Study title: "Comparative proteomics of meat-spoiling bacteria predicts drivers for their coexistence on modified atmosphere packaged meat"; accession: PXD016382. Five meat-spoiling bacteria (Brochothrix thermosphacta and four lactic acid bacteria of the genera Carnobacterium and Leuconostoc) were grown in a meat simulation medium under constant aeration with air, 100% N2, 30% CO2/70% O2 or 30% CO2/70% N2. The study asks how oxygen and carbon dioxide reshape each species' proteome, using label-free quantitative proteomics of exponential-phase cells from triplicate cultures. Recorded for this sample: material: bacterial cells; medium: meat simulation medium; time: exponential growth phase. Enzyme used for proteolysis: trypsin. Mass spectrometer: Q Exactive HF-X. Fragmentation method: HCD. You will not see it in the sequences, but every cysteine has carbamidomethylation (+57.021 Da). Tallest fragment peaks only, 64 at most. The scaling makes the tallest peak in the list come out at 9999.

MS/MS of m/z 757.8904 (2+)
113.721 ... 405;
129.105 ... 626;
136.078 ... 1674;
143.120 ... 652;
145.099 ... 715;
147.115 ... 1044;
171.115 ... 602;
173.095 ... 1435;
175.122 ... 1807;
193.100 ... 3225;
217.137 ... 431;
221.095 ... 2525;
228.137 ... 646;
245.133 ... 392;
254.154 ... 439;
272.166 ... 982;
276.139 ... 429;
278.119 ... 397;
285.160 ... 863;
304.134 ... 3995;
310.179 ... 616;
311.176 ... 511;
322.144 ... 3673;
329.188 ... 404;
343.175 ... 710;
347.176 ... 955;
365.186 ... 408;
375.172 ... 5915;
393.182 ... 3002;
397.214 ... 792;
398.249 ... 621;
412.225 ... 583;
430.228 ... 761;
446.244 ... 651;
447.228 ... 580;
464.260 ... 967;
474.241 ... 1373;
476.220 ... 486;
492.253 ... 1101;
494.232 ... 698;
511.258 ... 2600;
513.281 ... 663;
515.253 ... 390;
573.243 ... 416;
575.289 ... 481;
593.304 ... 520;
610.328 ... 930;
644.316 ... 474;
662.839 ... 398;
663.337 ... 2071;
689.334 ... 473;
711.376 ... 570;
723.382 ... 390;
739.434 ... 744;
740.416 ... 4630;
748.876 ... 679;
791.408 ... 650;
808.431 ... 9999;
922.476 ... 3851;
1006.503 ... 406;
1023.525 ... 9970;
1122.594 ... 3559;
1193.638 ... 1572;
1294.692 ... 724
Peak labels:
129.105	y1-H2O
136.078	imm(Y)
143.120	internal AV-CO
145.099	internal TA-CO
147.115	y1
171.115	internal AV
173.095	internal TA
193.100	a2
221.095	b2
254.154	internal TAV-H2O
272.166	internal TAV
304.134	b3-H2O
310.179	y2
322.144	b3
365.186	a4
375.172	b4-H2O
393.182	b4
397.214	y3
412.225	internal VTNP
464.260	a5
474.241	b5-H2O
492.253	b5
494.232	y4-NH3
511.258	y4
575.289	b6-H2O
593.304	b6
610.328	y5
689.334	b7-H2O
711.376	y6
748.876	precursor-H2O(2+)
791.408	y7-NH3
808.431	y7
922.476	y8
1006.503	y9-NH3
1023.525	y9
1122.594	y10
1193.638	y11
1294.692	y12
Candidate: GYTAVTNPTVNSYK
Chance of being right: 99%
Other contenders: nothing close
Elemental formula: C67H103N17O23 | Precursor error: +16.5 ppm | Protein's organism: Brochothrix thermosphacta | Order not shown by the fragments: G1-Y2